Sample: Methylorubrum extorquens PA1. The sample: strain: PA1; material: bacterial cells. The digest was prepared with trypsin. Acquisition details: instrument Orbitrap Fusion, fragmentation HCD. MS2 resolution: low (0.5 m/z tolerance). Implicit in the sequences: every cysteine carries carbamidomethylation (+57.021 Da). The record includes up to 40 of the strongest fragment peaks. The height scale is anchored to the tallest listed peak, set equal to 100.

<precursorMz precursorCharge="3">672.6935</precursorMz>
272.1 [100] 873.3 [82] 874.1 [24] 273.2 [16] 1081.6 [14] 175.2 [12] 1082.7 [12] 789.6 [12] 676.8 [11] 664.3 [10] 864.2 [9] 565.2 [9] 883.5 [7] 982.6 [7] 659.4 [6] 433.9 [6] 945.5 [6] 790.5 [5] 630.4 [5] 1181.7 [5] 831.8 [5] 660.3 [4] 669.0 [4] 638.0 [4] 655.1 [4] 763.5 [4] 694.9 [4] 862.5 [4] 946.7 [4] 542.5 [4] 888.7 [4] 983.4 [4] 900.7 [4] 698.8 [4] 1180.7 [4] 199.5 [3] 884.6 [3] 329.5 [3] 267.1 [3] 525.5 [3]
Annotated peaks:
y(1) 175.2
y(2) 272.1
y(6) 630.4
y(13)(2+) 676.8
b(6) 565.2
b(7) 664.3
b(8) 763.5
b(9) 862.5
b(18)(2+) 873.3
b(18)-H2O(2+) 864.2
Rank 1: AAGIDHVVVGRPITGADDPR
Probability: 0.90
Alternatives: none found
PTMs: none
Calculated mass: 2015.0548 Da
Mass error: +1.9 ppm
Share of listed intensity explained: 56%
Bonds covered: 7 of 19
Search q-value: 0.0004
Source protein: Orotidine 5'-phosphate decarboxylase (pyrF, A9W2W3)
Position in protein: 200-219
Species: Methylorubrum extorquens
Neutral mass: 2015.059 Da